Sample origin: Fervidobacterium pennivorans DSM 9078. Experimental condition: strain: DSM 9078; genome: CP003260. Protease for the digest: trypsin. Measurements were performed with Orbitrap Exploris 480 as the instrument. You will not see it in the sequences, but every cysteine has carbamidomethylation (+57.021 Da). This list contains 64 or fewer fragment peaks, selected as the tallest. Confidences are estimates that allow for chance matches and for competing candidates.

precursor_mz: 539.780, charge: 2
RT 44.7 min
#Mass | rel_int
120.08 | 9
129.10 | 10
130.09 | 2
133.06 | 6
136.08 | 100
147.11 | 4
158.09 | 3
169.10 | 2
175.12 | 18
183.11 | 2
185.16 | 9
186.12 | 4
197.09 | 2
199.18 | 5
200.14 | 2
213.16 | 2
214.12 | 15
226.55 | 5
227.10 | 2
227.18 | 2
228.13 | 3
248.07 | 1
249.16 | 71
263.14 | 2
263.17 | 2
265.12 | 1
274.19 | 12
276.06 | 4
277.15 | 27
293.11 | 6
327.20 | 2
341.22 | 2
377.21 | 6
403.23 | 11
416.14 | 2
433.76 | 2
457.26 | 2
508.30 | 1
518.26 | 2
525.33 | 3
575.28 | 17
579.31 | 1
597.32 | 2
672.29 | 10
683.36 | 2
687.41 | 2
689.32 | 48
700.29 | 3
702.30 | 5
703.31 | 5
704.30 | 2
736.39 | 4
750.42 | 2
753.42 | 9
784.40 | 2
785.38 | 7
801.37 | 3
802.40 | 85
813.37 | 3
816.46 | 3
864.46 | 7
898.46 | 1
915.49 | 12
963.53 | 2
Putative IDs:
* YLLNGDEVR, firm
Modified residues: none
Calculated monoisotopic mass: 1077.5455 Da
Matched intensity: 74%
Bonds covered: 8 of 8
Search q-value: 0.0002
Source protein: Chromosome partition protein Smc (smc, H9UEK4)
Position in protein: 105-113
Protein's organism: Fervidobacterium pennivorans
Observed mass: 1077.545 Da
Order not shown by the fragments: none
Fragment ions: 136.08 Imm-Y, 158.09 y1-NH3, 175.12 y1, 199.18 int. LL-CO, 200.14 int. LN-CO, 227.18 int. LL, 228.13 int. LN, 249.16 a2, 274.19 y2, 277.15 b2, 341.22 int. LLN, 403.23 y3, 416.14 int. NGDE, 518.26 y4, 575.28 y5, 672.29 y6-NH3, 689.32 y6, 784.40 y7-H2O, 785.38 y7-NH3, 802.40 y7, 898.46 y8-NH3, 915.49 y8